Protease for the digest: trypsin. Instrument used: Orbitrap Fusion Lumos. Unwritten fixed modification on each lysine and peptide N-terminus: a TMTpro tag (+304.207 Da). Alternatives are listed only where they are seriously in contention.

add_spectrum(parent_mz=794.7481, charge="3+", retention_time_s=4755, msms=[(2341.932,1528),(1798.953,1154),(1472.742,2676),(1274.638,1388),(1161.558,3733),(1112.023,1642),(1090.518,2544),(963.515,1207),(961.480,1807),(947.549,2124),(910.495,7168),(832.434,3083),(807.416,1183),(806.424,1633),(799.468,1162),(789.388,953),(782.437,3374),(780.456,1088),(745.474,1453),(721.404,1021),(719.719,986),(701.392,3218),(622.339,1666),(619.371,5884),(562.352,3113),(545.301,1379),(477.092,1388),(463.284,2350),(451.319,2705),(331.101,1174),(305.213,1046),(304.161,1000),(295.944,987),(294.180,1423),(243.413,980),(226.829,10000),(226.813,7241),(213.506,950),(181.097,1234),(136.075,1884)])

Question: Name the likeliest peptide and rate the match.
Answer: SAVGYQPTLAEEMGVLQER
P(correct): 0.99
Other contenders: n/a

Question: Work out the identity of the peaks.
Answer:
304.161 y2 +ER
545.301 y4 +LQ
701.392 y6 +GV
832.434 y7 +M
961.480 y8 +E
1090.518 y9 +E
1161.558 y10 +A
1274.638 y11 +L
1472.742 y13 +PT
463.284 b2 +SA
562.352 b3 +V
619.371 b4 +G
782.437 b5 +Y
910.495 b6 +Q
136.075 imm Y
305.213 tag ion